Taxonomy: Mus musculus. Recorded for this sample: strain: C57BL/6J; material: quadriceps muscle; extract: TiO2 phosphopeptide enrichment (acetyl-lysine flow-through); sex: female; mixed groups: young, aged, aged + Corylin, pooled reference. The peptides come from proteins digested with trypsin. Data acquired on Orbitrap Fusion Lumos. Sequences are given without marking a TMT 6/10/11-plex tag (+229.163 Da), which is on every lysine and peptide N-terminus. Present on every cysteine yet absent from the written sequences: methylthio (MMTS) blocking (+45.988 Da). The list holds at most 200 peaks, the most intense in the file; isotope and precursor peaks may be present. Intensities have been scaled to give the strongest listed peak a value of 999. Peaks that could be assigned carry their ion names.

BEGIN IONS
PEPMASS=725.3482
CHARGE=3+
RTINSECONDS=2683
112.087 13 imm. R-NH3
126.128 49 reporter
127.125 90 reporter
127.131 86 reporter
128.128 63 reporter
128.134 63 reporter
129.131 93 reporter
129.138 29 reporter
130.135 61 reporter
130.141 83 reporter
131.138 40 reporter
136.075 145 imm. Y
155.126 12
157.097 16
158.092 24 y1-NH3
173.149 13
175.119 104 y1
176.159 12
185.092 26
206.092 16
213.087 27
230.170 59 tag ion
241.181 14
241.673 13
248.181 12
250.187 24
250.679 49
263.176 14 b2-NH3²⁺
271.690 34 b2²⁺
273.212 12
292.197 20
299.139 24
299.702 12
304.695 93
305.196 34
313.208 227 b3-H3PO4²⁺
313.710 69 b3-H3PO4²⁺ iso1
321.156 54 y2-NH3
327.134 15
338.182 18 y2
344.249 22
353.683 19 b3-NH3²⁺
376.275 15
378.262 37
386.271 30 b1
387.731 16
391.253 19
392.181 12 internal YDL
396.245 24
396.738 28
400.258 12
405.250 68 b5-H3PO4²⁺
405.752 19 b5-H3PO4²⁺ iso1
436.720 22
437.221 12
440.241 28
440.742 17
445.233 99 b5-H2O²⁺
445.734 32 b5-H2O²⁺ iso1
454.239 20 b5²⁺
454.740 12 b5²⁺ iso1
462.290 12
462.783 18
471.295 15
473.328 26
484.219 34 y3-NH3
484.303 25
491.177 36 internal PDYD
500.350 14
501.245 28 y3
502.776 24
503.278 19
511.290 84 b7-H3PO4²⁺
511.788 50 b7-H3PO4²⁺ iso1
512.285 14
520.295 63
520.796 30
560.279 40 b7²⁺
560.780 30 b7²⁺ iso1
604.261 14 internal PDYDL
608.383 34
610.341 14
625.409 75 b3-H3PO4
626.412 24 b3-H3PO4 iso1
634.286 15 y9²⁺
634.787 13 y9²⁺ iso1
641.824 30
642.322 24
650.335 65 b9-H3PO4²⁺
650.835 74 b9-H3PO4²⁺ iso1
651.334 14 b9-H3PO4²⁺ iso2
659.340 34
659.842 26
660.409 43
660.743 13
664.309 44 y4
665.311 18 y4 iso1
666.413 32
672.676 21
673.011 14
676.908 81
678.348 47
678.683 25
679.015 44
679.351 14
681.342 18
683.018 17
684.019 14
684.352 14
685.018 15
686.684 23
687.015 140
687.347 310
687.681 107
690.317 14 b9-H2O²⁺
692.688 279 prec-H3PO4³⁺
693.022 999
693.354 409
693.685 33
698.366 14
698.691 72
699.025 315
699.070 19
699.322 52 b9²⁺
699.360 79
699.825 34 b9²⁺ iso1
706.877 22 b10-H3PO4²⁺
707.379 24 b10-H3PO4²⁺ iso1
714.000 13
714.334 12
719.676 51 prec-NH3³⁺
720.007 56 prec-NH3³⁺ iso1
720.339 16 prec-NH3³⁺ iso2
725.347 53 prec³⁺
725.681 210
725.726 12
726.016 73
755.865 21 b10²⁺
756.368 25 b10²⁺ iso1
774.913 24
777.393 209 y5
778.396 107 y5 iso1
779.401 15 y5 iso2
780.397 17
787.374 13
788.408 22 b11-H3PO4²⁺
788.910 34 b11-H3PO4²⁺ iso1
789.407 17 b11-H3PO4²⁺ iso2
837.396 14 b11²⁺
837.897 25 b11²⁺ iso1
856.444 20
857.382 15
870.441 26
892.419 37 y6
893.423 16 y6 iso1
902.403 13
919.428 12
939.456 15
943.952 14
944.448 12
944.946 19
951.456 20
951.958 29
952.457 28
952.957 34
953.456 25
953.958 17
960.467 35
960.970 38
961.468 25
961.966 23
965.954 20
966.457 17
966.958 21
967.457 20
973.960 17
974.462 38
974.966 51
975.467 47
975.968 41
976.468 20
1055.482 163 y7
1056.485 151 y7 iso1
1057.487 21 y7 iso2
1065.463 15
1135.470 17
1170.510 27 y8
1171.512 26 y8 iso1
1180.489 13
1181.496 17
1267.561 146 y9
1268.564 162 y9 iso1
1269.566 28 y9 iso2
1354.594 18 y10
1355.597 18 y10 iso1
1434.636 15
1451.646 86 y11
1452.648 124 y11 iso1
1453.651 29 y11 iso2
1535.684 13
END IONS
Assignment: RRT(+79.97)PSPDYDLYYYR
Confidence: 99%
Calculated mass: 2173.0197 Da; Error: +1.4 ppm; Intensity explained: 46%; Bonds covered: 13 of 13; Protein match: Titin (Ttn, A2ASS6); Position in protein: 33857-33870; Measured neutral mass: 2173.023 Da; Residues whose order the peaks leave open: none